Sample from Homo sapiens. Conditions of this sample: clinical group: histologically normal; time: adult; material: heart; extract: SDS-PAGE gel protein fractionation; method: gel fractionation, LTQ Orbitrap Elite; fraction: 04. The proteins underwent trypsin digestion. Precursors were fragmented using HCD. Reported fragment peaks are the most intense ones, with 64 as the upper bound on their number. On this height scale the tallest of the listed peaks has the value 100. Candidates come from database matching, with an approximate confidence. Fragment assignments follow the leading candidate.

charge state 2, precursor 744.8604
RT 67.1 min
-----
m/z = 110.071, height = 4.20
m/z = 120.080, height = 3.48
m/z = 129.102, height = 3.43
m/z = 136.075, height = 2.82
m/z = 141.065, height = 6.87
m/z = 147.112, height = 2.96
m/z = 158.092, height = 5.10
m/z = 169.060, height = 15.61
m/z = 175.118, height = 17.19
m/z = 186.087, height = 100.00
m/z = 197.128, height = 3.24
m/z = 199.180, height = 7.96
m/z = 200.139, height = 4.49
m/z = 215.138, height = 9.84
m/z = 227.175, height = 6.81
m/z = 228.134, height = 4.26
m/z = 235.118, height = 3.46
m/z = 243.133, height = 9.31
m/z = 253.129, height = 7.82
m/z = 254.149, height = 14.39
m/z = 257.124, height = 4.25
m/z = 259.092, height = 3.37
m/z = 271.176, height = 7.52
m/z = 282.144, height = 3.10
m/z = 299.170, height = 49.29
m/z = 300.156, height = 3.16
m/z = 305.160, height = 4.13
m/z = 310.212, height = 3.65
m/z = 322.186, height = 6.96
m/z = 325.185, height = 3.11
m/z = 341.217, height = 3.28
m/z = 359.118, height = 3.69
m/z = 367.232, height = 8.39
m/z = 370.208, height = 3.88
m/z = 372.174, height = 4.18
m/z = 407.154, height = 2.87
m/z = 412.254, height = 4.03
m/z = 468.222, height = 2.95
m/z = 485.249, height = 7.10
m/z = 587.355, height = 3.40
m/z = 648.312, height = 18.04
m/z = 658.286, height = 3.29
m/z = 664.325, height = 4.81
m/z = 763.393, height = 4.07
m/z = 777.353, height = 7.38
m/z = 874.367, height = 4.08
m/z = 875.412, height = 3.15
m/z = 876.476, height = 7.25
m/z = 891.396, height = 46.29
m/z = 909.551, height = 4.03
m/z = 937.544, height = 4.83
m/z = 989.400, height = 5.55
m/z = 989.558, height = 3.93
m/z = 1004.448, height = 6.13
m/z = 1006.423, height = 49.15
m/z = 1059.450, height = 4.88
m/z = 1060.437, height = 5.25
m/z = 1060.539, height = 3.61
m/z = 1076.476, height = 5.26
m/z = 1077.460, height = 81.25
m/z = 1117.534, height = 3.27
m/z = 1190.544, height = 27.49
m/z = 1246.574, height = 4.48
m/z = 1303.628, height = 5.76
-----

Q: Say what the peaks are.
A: 175.118 y1, 322.186 y2, 485.249 y3, 648.312 y4, 777.353 y5, 891.396 y6, 1006.423 y7, 1077.460 y8, 1190.544 y9, 1303.628 y10, 186.087 b2, 299.170 b3, 412.254 b4, 305.160 y2-17, 468.222 y3-17, 874.367 y6-17, 989.400 y7-17, 1059.450 y8-18, 1060.437 y8-17, 169.060 b2-17, 282.144 b3-17, 158.092 a2, 271.176 a3, 199.180 internal LL-28, 200.139 internal NL-28, 227.175 internal LL, 228.134 internal NL, 300.156 internal LAN[Deamidated], 341.217 internal NLL, 359.118 internal N[Deamidated]NE, 407.154 internal NEY, 120.080 immonium F, 136.075 immonium Y

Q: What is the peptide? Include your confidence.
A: ANLLAN[Deamidated]NEYYFR
Estimated probability: 99%

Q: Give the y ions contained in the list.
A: y1, y2, y3, y4, y5, y6, y7, y8, y9 and y10.

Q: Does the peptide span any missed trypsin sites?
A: Missed cleavages: none.

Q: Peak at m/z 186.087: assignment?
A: Peak m/z 186.087 -> b2: the first 2 residues (AN), charge 1+.

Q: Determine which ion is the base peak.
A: mz=186.087; ion=b2; description=the first 2 residues (AN), charge 1+